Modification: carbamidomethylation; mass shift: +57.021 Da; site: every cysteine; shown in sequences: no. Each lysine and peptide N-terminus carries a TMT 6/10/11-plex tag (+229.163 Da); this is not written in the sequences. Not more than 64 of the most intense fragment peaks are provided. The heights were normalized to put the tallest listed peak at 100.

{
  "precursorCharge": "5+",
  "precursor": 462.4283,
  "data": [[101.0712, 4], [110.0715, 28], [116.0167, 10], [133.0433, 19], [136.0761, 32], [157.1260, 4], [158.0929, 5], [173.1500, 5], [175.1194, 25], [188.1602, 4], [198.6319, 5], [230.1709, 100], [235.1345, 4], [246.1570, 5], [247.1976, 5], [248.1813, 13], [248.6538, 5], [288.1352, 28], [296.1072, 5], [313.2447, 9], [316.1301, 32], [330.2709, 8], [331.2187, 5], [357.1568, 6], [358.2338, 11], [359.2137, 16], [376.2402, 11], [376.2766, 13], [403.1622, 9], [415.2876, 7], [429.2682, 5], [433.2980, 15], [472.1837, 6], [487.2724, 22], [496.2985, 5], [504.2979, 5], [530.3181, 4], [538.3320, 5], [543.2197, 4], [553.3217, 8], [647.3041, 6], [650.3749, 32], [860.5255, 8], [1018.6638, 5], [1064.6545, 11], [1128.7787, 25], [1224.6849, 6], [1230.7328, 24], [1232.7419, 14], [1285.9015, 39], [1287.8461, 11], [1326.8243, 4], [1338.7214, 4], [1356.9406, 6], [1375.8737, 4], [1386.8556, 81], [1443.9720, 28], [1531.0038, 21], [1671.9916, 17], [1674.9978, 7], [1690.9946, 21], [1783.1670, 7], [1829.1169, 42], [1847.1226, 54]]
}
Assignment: EQCCYNCGKPGHLAR
Reliability: 99%
Formula: C90[13C]8H156N28[15N]2O28S3
Backbone bonds with an ion: 11 of 14
Neutral mass: 2307.105 Da
Order not fixed by the main ion series: C4-Y5, G8-K9, H12-L13
Matched peaks: 175.12 (y1) | 246.16 (y2) | 496.30 (y4) | 248.65 (y4 2+) | 553.32 (y5) | 650.37 (y6) | 1064.65 (y8) | 1224.68 (y9) | 1338.72 (y10) | 359.21 (b1) | 487.27 (b2) | 647.30 (b3) | 158.09 (y1-NH3) | 331.22 (a1) | 101.07 (immonium Q) | 110.07 (immonium H) | 133.04 (immonium C(cam)) | 136.08 (immonium Y) | 230.17 (tag ion)

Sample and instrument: The sample material stems from Homo sapiens. Experimental condition: strain: iPSC line with NKX2-1 GFP and SFTPC tdTomato reporters; material: iPSC-derived alveolar epithelial type 2 cells; genotype: doxycycline-inducible KRAS G12D in AAVS1; extract: whole proteome; tmt mix: doxycycline vs vehicle. Cleaved with trypsin. Note that the instrument was Q Exactive HF-X. The software merged each recognised isotope cluster into one peak at charge 1.